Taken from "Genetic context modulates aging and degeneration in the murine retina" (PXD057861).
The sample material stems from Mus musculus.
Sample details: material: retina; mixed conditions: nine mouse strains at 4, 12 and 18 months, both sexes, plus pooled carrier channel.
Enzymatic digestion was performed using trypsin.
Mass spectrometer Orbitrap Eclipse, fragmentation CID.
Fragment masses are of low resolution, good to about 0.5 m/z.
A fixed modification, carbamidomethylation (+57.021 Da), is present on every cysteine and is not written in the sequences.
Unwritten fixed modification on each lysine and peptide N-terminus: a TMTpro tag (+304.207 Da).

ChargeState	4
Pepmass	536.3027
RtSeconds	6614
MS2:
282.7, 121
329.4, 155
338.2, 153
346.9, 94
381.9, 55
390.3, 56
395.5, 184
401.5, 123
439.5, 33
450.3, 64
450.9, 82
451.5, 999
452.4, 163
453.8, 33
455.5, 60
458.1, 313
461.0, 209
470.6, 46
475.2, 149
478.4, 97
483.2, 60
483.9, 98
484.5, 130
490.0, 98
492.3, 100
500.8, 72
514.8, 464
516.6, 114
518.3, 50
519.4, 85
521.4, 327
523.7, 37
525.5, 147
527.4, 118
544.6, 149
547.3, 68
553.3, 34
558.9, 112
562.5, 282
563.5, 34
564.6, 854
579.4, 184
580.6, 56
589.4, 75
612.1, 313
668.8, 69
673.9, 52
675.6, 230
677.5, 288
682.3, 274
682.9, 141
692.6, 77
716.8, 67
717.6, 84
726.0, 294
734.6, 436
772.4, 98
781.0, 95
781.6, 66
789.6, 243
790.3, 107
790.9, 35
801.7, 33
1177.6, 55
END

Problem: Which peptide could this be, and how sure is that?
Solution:
  GISLNMEQWSQLK	99%

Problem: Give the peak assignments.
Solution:
451.5	y1
564.6	y2
692.6	y3
346.9	y3^2
390.3	y4^2
547.3	y6^2
612.1	y7^2
677.5	y8^2
734.6	y9^2
790.9	y10^2
562.5	b3
675.6	b4
789.6	b5
395.5	b5^2
461.0	b6^2
525.5	b7^2
589.4	b8^2
682.3	b9^2
790.3	b11^2
544.6	b3-H2O
516.6	b7-H2O^2
781.0	b11-H2O^2
452.4	y1 13C
563.5	b3 13C

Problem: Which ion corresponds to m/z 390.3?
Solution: mz=390.3; ion=y4^2; description=the last 4 residues (SQLK), charge 2+